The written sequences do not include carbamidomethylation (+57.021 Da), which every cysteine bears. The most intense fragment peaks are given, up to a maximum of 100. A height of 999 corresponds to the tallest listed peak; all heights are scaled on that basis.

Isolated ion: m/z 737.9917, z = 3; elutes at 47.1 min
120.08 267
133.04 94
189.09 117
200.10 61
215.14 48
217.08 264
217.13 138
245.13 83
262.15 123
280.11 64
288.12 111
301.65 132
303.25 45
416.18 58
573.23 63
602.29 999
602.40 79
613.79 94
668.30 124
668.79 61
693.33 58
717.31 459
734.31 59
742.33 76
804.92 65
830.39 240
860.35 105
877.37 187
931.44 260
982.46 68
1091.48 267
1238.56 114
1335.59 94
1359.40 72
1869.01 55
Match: SEAQAENFPFCTIDPNESR - 99%
Modifications: only the fixed ones
Chemical formula: C93H138N26O35S
Calculated mass: 2210.9539 Da
Precursor mass error: -0.3 ppm
Explained intensity: 74%
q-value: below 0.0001
Protein match: Obg-like ATPase 1 (ola-1, P91917)
Peak identities: 120.08: Imm-F | 133.04: Imm-C(cam) | 189.09: a2 | 215.14: internal-TI | 217.08: b2 | 245.13: y2-NH3 | 262.15: y2 | 288.12: b3 | 301.65: y5++ | 416.18: b4 | 602.29: y5 | 668.30: y11++ | 717.31: y6 | 734.31: internal-PFCTID | 860.35: b8-NH3 | 877.37: b8 | 931.44: y8 | 1091.48: y9 | 1335.59: y11

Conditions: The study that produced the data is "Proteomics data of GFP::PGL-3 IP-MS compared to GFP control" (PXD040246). This one is from Caenorhabditis elegans. Conditions of this sample: material: embryos; treatment: heat stress (26 °C); extract: GFP-Trap immunoprecipitation. Digestion enzyme: trypsin. Fragmentation was carried out by HCD, with Orbitrap Exploris 480 as the instrument.